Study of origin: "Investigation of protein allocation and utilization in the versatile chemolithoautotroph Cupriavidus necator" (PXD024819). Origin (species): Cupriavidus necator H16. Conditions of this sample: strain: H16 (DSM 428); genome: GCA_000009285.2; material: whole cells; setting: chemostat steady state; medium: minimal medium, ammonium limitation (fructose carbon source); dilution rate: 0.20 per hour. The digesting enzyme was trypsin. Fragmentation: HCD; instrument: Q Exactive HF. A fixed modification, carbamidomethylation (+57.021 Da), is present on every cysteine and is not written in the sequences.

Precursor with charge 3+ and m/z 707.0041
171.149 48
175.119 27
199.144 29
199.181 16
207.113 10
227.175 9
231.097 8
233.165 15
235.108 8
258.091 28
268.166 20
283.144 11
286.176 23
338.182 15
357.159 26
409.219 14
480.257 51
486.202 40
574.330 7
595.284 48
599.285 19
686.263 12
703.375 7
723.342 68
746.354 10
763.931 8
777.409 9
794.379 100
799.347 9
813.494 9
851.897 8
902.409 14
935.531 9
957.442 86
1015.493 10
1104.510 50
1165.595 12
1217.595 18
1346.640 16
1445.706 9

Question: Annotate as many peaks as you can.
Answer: 171.149 -> a2, 175.119 -> y1, 199.144 -> b2, 207.113 -> internal YA-CO, 235.108 -> internal YA, 258.091 -> internal PC, 268.166 -> b3-H2O, 286.176 -> b3, 338.182 -> y2, 357.159 -> internal PCV, 409.219 -> y3, 480.257 -> y4, 486.202 -> internal PCVE, 595.284 -> y5, 599.285 -> internal PCVEL, 723.342 -> y6, 746.354 -> internal PCVELF, 794.379 -> y7, 851.897 -> y14++, 902.409 -> b8, 957.442 -> y8, 1015.493 -> b9, 1104.510 -> y9, 1217.595 -> y10, 1346.640 -> y11, 1445.706 -> y12

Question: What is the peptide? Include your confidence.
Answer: VVSMPCVELFYAQDAAYR
Match confidence: 0.99

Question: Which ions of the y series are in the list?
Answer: y1, y2, y3, y4, y5, y6, y7, y8, y9, y10, y11, y12 and y14.

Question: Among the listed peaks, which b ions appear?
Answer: b2, b3, b8 and b9.